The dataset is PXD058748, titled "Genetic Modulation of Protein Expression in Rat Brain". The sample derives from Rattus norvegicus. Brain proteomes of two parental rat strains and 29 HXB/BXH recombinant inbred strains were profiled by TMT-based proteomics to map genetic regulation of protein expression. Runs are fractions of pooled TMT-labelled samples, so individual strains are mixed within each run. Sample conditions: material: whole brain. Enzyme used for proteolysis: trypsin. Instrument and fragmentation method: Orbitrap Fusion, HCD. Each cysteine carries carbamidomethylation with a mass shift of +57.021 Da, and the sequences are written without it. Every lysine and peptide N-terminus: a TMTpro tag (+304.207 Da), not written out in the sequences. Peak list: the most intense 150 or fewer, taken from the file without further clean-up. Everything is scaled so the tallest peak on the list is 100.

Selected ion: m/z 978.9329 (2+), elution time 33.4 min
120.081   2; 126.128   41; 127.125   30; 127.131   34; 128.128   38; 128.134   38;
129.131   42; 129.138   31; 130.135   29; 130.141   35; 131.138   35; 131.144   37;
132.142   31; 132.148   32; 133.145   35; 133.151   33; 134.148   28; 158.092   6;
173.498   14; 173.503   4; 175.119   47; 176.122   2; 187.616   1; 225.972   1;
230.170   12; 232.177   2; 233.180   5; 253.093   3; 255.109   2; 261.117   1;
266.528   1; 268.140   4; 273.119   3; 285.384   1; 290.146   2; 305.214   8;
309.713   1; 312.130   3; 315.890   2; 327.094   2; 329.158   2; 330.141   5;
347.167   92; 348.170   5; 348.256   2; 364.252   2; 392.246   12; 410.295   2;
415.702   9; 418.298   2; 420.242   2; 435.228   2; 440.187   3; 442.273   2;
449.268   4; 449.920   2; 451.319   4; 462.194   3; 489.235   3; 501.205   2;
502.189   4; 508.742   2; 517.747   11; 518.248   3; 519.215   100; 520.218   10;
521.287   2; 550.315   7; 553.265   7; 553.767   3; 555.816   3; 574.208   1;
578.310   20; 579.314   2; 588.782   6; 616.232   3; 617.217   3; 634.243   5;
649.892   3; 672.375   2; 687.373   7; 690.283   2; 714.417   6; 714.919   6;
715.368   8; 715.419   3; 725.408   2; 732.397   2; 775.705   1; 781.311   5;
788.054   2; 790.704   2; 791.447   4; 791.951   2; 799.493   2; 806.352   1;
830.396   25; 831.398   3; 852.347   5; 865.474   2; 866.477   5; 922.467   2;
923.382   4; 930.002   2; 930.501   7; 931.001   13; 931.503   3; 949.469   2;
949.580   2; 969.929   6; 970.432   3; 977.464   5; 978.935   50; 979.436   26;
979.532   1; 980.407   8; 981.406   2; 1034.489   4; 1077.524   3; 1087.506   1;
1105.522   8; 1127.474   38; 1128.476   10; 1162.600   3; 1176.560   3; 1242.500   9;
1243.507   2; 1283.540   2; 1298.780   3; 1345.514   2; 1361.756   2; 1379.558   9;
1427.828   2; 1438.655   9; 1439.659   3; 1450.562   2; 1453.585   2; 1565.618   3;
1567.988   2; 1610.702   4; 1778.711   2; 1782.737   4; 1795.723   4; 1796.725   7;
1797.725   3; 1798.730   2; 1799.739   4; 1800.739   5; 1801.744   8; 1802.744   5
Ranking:
1. SGEHDFGAAFDGDGDR (prob. 0.99)
Elemental formula: C76[13C]7H118N22[15N]2O31 | Backbone bonds with an ion: 14 of 15 | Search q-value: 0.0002 | Species: Rattus norvegicus | Precursor neutral mass: 1955.851 Da
Labelled peaks: y1 = 175.119; y2 = 290.146; y3 = 347.167; y4 = 462.194; y5 = 519.215; y6 = 634.243; y7 = 781.311; y8 = 852.347; y9 = 923.382; y11 = 1127.474; y12 = 1242.500; y13 = 1379.558; y13^2 = 690.283; y15 = 1565.618; b1 = 392.246; b2 = 449.268; b3 = 578.310; b4 = 715.368; b5 = 830.396; b7 = 1034.489; b8 = 1105.522; b8^2 = 553.265; b9 = 1176.560; b9^2 = 588.782; b11 = 1438.655; b13 = 1610.702; b15 = 1782.737; y1-NH3 = 158.092; y2-NH3 = 273.119; y3-H2O = 329.158; y3-NH3 = 330.141; y5-H2O = 501.205; y5-NH3 = 502.189; y6-H2O = 616.232; y6-NH3 = 617.217; b8-H2O = 1087.506; a1 = 364.252; a3 = 550.315; a4 = 687.373; a8 = 1077.524; prec-H2O^2 = 969.929; prec^2 = 978.935; HD internal = 253.093; F immonium = 120.081; intact tag = 305.214; tag reporter = 126.128; tag reporter = 127.125; tag reporter = 127.131; tag reporter = 128.128; tag reporter = 128.134; tag reporter = 129.131; tag reporter = 129.138; tag reporter = 130.135; tag reporter = 130.141; tag reporter = 131.138; tag reporter = 131.144; tag reporter = 132.142; tag reporter = 132.148; tag reporter = 133.145; tag reporter = 133.151; tag reporter = 134.148; y1 13C = 176.122; y3 13C = 348.170; y5 13C = 520.218; b8^2 13C = 553.767; b3 13C = 579.314; b5 13C = 831.398; prec-H2O^2 13C = 970.432; prec^2 13C = 979.436; y11 13C = 1128.476; y12 13C = 1243.507; b11 13C = 1439.659